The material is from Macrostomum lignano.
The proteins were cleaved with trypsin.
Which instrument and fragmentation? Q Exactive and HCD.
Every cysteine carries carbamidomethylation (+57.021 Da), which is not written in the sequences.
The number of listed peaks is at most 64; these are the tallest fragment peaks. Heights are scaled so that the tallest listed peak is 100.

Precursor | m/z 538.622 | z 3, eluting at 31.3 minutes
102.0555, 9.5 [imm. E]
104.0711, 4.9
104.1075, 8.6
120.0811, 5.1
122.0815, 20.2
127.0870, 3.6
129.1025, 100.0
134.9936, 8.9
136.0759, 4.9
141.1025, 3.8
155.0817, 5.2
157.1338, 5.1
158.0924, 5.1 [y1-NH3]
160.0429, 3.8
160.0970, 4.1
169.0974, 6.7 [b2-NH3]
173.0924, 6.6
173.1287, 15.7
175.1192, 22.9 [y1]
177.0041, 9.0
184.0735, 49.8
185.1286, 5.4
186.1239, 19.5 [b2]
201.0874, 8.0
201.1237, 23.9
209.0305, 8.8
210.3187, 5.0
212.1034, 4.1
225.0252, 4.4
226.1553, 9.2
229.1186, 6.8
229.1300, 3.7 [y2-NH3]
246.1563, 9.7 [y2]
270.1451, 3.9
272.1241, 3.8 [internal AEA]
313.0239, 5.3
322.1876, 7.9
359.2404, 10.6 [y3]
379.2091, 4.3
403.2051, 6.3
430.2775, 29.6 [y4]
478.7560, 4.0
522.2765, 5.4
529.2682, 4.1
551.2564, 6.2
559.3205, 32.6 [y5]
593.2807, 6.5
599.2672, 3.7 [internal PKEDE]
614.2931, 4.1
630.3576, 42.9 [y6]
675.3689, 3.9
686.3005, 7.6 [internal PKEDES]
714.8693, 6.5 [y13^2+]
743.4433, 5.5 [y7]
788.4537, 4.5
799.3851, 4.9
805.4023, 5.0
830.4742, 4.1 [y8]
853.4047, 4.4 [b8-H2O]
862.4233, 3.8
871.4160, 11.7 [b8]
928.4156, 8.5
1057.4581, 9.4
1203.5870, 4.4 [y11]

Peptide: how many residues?
Peptide length = 15 residues.

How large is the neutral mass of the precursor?
First m/z − 1.00728, then × 3: 1612.844 Da.

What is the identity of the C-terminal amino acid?
R (arginine).

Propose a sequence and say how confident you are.
GKPKEDESLAEALAR
ID confidence: 99%